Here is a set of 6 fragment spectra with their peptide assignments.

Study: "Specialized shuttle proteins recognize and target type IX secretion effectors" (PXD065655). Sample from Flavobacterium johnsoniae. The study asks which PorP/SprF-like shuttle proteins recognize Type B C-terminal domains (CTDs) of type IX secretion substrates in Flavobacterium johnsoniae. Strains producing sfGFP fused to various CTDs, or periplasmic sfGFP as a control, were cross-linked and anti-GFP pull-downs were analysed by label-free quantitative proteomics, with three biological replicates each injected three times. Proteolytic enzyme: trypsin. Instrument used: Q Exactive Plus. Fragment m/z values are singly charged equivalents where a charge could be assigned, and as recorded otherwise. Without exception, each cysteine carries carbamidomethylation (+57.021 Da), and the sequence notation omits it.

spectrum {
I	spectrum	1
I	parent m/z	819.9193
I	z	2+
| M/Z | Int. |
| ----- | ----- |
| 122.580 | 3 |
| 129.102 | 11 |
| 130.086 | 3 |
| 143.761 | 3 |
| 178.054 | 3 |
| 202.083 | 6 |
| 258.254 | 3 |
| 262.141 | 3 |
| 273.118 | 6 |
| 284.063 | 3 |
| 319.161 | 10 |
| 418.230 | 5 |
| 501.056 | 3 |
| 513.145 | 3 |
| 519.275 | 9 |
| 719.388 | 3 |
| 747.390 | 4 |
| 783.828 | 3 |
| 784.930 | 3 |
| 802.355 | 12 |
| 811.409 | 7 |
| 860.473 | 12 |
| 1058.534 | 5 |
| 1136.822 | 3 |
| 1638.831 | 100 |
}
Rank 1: NSASQYKLEVTVGDK
Certainty: almost certain
Modified residues: none; Calculated monoisotopic mass: 1637.8261 Da; Cleavages seen: 8 of 14; Neutral mass: 1637.824 Da
Assignments: 129.102 y1-H2O, 130.086 y1-NH3, 202.083 b2, 262.141 y2, 273.118 b3, 319.161 y3, 418.230 y4, 519.275 y5, 719.388 y13++, 747.390 y7, 811.409 p-NH3++, 860.473 y8, 1638.831 p

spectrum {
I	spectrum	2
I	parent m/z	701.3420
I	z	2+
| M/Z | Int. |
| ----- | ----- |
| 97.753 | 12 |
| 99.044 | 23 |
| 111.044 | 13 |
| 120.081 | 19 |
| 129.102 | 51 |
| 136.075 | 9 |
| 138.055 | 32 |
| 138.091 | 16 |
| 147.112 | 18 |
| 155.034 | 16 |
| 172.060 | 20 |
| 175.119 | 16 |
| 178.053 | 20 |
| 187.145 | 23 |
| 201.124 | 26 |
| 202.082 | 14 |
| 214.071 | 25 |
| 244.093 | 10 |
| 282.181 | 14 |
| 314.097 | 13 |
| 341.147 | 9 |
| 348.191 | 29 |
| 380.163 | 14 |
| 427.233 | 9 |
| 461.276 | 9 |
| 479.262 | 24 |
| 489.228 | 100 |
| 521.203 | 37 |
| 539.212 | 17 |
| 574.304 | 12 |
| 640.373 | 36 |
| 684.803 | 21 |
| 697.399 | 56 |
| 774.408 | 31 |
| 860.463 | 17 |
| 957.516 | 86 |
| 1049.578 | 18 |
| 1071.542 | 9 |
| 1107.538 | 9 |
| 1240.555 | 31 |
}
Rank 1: SNENPYGPSPLAR
Certainty: almost certain
Modified residues: none; Calculated monoisotopic mass: 1400.6684 Da; Cleavages seen: 6 of 12; Species: Flavobacterium johnsoniae; Neutral mass: 1400.669 Da
Assignments: 136.075 immonium Y, 175.119 y1, 202.082 b2, 282.181 internal-PLA, 314.097 b3-NH3, 341.147 internal-ENP, 479.262 y9++, 640.373 y6, 697.399 y7, 860.463 y8, 957.516 y9

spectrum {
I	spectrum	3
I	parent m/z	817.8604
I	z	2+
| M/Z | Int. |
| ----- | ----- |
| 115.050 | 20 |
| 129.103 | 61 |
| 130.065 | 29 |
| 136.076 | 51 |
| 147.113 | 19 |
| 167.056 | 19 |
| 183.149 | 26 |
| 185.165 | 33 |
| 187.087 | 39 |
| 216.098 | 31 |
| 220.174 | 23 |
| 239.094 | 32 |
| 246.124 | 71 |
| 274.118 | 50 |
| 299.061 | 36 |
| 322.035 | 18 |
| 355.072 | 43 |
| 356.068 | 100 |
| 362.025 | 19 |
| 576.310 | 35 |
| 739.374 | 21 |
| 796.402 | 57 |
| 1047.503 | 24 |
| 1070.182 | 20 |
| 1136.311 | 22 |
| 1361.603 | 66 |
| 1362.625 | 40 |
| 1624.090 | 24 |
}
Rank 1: SWGEESYGYGWSVK
Certainty: highly likely
Modified residues: none; Calculated monoisotopic mass: 1633.7049 Da; Cleavages seen: 5 of 13; Species: Flavobacterium johnsoniae; Neutral mass: 1633.706 Da
Assignments: 129.103 y1-H2O, 136.076 immonium Y, 147.113 y1, 246.124 a2, 274.118 b2, 576.310 y5, 739.374 y6, 796.402 y7, 1361.603 y12

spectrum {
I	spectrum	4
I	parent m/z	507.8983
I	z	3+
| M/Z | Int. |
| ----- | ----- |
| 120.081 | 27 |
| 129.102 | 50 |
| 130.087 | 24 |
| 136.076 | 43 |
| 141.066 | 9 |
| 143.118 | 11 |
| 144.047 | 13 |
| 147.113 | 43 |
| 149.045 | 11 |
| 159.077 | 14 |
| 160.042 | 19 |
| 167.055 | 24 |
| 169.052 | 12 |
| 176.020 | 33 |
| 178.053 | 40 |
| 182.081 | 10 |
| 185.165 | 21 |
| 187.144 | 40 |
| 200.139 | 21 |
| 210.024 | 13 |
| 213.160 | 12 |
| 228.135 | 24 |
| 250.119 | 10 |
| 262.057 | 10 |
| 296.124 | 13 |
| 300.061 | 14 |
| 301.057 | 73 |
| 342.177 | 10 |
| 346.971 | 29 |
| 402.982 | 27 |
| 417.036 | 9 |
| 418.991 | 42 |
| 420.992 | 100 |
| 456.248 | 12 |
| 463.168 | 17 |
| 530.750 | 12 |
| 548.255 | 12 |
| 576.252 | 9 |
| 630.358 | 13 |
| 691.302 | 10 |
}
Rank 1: NINYPNDSEDNVK
Certainty: highly likely
Modified residues: none; Calculated monoisotopic mass: 1520.6743 Da; Cleavages seen: 3 of 12; Neutral mass: 1520.673 Da
Assignments: 129.102 y1-H2O, 130.087 y1-NH3, 136.076 immonium Y, 147.113 y1, 200.139 a2, 228.135 b2, 342.177 b3

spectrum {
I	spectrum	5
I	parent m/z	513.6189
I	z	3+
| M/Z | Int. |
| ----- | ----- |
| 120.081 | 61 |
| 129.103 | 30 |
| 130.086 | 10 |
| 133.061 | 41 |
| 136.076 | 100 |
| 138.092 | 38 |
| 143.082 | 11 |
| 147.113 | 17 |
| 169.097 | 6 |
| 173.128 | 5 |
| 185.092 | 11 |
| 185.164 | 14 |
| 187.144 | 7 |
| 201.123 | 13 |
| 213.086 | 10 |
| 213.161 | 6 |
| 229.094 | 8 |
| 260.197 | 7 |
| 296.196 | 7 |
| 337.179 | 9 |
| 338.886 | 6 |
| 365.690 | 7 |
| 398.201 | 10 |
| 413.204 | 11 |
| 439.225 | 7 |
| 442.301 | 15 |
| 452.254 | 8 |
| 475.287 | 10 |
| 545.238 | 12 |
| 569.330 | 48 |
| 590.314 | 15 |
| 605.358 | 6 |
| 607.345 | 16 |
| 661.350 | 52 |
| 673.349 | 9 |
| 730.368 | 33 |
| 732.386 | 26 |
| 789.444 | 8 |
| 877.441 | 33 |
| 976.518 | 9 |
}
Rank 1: KITVYTTAADTNLK
Certainty: almost certain
Modified residues: none; Calculated monoisotopic mass: 1537.8352 Da; Cleavages seen: 8 of 13; Species: Flavobacterium johnsoniae; Neutral mass: 1537.835 Da
Assignments: 129.103 y1-H2O, 130.086 y1-NH3, 136.076 immonium Y, 147.113 y1, 260.197 y2, 442.301 b4, 475.287 y4, 590.314 y5, 605.358 b5, 661.350 y6, 732.386 y7, 789.444 b7-H2O

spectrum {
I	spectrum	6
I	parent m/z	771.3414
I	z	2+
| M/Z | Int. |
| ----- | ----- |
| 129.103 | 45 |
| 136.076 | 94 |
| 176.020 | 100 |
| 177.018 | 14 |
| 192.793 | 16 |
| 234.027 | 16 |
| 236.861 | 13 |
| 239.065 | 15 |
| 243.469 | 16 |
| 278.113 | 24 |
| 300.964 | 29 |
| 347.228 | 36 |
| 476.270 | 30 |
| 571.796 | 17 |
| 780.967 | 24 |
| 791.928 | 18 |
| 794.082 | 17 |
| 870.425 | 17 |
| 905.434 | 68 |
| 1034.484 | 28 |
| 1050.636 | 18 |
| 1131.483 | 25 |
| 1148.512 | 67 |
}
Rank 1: ETYNEWNEELSK
Certainty: highly likely
Modified residues: none; Calculated monoisotopic mass: 1540.6682 Da; Cleavages seen: 5 of 11; Species: Flavobacterium johnsoniae; Neutral mass: 1540.668 Da
Assignments: 129.103 y1-H2O, 136.076 immonium Y, 278.113 internal-YN, 347.228 y3, 476.270 y4, 905.434 y7, 1034.484 y8, 1131.483 y9-NH3, 1148.512 y9